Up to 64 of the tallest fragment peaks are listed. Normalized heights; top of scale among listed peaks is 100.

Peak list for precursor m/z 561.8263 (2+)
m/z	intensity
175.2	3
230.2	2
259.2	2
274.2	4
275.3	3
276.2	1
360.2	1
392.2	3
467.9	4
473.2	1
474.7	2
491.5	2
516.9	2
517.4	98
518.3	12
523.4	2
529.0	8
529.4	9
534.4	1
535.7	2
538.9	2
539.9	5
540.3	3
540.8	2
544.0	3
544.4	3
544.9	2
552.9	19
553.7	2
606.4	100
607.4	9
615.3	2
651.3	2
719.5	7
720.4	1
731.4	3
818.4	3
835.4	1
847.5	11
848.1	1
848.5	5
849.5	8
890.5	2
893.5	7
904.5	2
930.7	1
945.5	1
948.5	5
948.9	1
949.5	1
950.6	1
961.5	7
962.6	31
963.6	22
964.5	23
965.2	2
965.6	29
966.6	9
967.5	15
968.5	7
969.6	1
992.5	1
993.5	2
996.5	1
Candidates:
1) (+304.21)-SVDLQTR	0.95
Formula: C41[13C]7H84N12[15N]2O16; Calculated mass: 1121.6365 Da; Precursor mass error: +1.4 ppm; Matched intensity: 51%; Cleavages seen: 5 of 6; Protein match: Golgi membrane protein 1 (GOLM1, Q8NBJ4); Protein's organism: Homo sapiens; Measured neutral mass: 1121.638 Da; Order taken from the database: V2-D3
Interpreted peaks:
* 175.2 = y1
* 392.2 = b1
* 517.4 = y4
* 518.3 = y4 isotope
* 552.9 = precursor-H2O++
* 606.4 = b3
* 607.4 = b3 isotope
* 719.5 = b4
* 720.4 = b4 isotope
* 731.4 = y6
* 847.5 = b5
* 948.5 = b6

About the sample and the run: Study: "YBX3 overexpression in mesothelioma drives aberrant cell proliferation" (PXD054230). The analysed material came from Homo sapiens. Conditions of this sample: material: cultured cells; extract: OOPS interface (RNA-bound proteins); mixed conditions: mesothelioma patient-derived cell lines 7T, 8T, 13T and healthy primary control cells. The peptides come from proteins digested with trypsin. The mass spectrometer used was Orbitrap Fusion Lumos, with CID as the fragmentation method. The fragment scans are low resolution (about ±0.5 m/z).